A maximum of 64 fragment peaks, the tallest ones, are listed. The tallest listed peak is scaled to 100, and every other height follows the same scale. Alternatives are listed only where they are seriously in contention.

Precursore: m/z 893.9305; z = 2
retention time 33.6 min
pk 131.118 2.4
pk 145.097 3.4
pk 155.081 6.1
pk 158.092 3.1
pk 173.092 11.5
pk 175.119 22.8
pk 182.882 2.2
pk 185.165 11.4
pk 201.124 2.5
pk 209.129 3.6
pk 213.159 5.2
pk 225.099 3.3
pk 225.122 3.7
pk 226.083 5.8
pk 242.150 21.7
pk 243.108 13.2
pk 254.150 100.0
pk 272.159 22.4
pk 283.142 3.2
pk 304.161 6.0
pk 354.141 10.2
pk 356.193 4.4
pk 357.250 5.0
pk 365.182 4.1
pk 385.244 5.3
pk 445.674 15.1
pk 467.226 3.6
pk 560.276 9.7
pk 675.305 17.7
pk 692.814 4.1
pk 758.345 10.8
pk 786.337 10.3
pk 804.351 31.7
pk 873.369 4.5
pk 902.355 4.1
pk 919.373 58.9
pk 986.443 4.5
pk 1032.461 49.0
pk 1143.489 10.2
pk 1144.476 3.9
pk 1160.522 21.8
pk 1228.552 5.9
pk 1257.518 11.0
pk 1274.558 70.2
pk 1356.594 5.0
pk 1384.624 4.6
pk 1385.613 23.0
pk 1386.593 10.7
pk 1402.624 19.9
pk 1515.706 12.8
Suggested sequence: ATVLQNQLDES[Formyl]QQER
Certainty: strong, 90%
Modifications: formylation on S11
Error: -1.6 ppm
Explained intensity: 84%
Protein match: Calcium-binding and coiled-coil domain-containing protein 1 (CALCOCO1, Q9P1Z2)
Position in protein: 146-160
Species: Homo sapiens
Stretches of unproven order: A1-T2
Ion assignments:
b3-H2O 254.150
y10 1274.558
y7 919.373
y8 1032.461
y6 804.351
y1 175.119
b3 272.159
y9 1160.522
int. LQ 242.150
y11 1402.624
y5 675.305
int. QN 243.108
y12 1515.706
b2 173.092
int. VL-CO 185.165
y10-NH3 1257.518
y12(2+) 758.345
y6-H2O 786.337
y9-NH3 1143.489
y4 560.276
b2-H2O 155.081
y2 304.161
b4 385.244
int. VL 213.159
a4 357.250
y11-H2O 1384.624
int. LQN 356.193
y11-H2O(2+) 692.814
y7-NH3 902.355
a2 145.097
y1-NH3 158.092
int. TV 201.124

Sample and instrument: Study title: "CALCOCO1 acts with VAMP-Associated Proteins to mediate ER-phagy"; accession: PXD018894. Sample origin: Homo sapiens. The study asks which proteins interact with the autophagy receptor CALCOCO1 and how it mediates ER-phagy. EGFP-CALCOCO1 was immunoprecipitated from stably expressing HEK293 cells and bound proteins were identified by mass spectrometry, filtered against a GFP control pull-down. The sample: strain: Flp-In T-REx HEK293; material: cell lysate; genotype: stable expression of EGFP-CALCOCO1; treatment: bait: EGFP-CALCOCO1; extract: GFP immunoprecipitate. The protein sample was treated with trypsin for digestion. MS/MS on Q Exactive, fragmentation by HCD.